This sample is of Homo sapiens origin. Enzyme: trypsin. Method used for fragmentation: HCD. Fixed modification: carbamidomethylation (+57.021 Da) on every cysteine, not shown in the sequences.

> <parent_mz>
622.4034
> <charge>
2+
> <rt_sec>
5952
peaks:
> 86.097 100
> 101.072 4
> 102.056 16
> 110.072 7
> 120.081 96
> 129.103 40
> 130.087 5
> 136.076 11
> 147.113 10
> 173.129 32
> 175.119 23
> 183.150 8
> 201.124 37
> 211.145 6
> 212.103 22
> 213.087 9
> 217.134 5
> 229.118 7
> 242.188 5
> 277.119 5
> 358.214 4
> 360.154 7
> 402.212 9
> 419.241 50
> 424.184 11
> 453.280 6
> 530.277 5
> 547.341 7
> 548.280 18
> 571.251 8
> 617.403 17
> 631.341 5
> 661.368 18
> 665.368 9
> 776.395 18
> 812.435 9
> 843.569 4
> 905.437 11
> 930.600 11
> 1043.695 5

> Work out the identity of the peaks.
86.097,imm L/I
120.081,imm F
129.103,y1-H2O+
201.124,b2+
173.129,a2+
617.403,y5+
930.600,y8+
147.113,y1+
183.150,LP-CO internal
211.145,LP internal
130.087,y1-NH3+
1043.695,y9+
358.214,PLF internal
843.569,y7+

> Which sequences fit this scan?
1. SLLSLLPLFLK (99%)
Probably mixed in: KIPNPDFFEDLEPFR [z=3] - y1+ 175.119, b2+ 242.188, y3+ 419.241, b4+ 453.280, y4+ 548.280, y5+ 661.368, y6+ 776.395, b7+ 812.435, y7+ 905.437